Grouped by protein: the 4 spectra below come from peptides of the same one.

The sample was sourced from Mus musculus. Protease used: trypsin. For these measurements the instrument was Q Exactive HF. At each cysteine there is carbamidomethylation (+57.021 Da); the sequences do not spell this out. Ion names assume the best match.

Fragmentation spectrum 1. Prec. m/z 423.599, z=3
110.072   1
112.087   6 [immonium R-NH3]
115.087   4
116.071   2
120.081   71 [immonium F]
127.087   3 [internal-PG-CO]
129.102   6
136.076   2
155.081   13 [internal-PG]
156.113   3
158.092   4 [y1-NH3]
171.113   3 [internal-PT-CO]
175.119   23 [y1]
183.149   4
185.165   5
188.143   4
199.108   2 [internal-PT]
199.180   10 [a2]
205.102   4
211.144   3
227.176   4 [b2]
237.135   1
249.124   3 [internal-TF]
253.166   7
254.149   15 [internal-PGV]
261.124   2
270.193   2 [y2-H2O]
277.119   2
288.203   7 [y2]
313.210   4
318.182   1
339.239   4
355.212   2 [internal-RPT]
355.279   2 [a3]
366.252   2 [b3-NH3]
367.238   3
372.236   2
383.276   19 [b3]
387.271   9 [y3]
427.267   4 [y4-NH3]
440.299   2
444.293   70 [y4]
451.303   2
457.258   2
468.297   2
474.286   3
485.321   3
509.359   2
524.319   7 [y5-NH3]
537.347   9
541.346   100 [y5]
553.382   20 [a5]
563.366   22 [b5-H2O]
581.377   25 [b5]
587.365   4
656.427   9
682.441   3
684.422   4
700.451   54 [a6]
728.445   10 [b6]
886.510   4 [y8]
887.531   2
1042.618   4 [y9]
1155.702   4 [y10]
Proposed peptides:
  LLRPTFPGVIR, very strong

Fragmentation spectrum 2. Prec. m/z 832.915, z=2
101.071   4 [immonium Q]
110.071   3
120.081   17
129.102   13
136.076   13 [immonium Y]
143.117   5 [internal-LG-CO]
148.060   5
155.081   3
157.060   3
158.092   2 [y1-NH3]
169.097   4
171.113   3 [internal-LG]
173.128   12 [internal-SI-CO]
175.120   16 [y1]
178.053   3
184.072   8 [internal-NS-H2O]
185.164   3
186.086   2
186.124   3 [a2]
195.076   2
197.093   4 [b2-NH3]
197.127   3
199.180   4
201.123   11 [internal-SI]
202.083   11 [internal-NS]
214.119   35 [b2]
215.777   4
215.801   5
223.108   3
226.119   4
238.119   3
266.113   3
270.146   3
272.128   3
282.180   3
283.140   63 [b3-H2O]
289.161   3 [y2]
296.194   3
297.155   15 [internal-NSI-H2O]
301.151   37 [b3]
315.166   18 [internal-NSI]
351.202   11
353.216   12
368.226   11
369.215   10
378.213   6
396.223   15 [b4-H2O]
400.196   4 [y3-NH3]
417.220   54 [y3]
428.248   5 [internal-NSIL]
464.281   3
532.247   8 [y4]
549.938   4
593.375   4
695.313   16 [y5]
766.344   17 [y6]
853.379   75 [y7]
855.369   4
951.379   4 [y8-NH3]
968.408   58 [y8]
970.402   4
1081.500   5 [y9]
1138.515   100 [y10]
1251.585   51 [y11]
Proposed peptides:
  VNSILGIDSAYDQNR, very strong

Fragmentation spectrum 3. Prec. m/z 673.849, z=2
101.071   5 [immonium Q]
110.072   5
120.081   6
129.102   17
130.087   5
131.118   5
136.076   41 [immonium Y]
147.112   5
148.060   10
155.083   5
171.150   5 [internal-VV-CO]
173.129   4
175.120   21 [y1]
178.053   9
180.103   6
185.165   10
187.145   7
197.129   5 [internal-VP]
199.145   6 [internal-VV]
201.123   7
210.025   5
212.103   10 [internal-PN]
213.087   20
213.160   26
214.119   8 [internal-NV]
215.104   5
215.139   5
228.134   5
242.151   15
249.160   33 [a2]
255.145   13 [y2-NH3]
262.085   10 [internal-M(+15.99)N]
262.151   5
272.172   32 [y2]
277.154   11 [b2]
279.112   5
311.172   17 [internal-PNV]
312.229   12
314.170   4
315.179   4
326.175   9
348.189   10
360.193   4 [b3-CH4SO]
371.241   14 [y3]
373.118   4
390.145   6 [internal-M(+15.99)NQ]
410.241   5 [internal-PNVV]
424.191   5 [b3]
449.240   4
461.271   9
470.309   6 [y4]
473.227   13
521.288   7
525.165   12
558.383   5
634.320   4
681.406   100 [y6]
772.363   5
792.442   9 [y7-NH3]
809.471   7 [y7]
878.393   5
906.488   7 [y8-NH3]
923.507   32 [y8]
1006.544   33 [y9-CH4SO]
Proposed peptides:
  YIM(+15.99)NQPNVVPR, very strong

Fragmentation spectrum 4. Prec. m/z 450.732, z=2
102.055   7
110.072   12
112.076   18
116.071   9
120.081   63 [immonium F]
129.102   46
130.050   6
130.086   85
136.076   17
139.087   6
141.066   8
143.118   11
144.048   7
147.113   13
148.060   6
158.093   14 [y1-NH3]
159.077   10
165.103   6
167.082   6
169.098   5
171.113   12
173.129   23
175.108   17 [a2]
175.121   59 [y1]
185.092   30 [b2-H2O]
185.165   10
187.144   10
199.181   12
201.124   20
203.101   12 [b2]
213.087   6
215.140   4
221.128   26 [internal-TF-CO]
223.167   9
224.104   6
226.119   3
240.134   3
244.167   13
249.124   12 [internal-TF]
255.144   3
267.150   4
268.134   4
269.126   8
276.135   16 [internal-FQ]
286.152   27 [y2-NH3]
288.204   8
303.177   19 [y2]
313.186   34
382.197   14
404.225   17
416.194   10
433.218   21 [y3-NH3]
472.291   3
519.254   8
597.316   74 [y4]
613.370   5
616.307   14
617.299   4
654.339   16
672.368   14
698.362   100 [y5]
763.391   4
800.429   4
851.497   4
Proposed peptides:
  TTTFFQR, strong

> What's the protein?
UDP-glucose:glycoprotein glucosyltransferase 1 (Uggt1, Q6P5E4).